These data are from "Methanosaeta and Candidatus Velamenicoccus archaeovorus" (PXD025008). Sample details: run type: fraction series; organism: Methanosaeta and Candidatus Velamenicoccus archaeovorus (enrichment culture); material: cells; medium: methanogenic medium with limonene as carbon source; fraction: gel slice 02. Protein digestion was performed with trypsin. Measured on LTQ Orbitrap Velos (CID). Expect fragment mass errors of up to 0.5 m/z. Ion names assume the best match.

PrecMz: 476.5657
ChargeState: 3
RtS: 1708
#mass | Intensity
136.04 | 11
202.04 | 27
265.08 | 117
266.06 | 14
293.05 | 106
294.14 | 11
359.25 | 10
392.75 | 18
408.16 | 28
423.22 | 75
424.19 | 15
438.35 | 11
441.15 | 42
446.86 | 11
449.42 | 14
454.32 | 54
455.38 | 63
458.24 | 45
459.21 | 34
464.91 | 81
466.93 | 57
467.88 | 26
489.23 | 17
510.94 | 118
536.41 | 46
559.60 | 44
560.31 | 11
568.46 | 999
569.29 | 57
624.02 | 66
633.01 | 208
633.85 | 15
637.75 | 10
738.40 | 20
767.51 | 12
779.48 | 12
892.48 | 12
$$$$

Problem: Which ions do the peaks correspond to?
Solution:
265.08 → a2
293.05 → b2
408.16 → b3
423.22 → y3
424.19 → y3 isotope
454.32 → y7^2
510.94 → y8^2
536.41 → y4
568.46 → y9^2
624.02 → y10-H2O^2
633.01 → y10^2

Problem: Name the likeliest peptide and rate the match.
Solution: YEDIKENITM(ox)R
Confidence: very high, 99%
Lower-ranked matches: none

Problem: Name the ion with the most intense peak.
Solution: Identity of m/z 568.46: y9^2 - the last 9 residues (DIKENITMR), charge 2+.

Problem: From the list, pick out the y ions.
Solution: y3, y4, y7, y8, y9 and y10.

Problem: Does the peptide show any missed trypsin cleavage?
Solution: 1, on the C-terminal side of K5.